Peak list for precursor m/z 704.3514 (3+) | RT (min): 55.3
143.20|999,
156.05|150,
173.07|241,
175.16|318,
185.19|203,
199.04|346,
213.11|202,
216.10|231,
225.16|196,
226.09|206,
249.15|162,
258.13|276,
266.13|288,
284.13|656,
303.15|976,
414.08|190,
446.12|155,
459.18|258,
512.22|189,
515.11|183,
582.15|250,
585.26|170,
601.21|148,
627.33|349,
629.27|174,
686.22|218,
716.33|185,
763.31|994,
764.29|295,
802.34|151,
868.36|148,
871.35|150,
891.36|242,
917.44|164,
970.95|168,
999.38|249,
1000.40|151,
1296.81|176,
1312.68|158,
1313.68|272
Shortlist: not identified

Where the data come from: Enzyme used for proteolysis: trypsin. Peptides were fragmented with HCD. Fragment tolerance: 0.5 m/z.